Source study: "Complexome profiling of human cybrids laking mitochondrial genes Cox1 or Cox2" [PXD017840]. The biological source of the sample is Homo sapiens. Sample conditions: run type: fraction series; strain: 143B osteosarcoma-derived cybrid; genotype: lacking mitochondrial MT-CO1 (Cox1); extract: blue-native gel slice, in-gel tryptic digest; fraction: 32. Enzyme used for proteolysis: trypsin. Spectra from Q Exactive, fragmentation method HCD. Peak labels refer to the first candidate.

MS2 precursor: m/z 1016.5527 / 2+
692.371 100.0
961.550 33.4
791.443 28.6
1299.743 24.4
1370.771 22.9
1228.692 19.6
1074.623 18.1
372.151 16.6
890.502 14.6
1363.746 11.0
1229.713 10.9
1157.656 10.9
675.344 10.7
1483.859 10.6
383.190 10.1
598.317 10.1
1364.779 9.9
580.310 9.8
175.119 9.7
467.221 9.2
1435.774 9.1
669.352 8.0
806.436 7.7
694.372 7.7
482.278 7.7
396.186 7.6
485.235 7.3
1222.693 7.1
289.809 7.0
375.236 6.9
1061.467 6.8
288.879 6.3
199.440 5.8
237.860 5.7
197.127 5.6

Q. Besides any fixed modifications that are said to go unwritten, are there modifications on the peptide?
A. Yes, it is modified: oxidation on M11.

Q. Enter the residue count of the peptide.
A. It contains 21 residues.

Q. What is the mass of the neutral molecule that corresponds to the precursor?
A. 2031.091 Da, which is the difference m/z − 1.00728 multiplied by 2.

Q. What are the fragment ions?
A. 175.119: y_1, 375.236: y_3, 692.371: y_6, 791.443: y_7, 890.502: y_8, 961.550: y_9, 1074.623: y_10, 1363.746: y_13, 372.151: b_5, 485.235: b_6, 598.317: b_7, 669.352: b_8, 675.344: y_6-NH3, 1299.743: y_13-CH4SO, 1370.771: y_14-CH4SO, 1483.859: y_15-CH4SO, 467.221: b_6-H2O, 580.310: b_7-H2O, 197.127: int. VP

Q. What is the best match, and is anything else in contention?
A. DAGAGLLAAAM(ox)IAVVPGYISR - 0.99

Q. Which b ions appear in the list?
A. b5, b6, b7 and b8.

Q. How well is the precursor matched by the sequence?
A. +4.2 ppm, based on a calculated m/z of 1016.5484.

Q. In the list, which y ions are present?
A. y1, y3, y6, y7, y8, y9, y10 and y13.

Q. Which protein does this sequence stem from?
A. Dolichyl-diphosphooligosaccharide--protein glycosyltransferase subunit STT3A (STT3A, P46977), residues 140 to 160.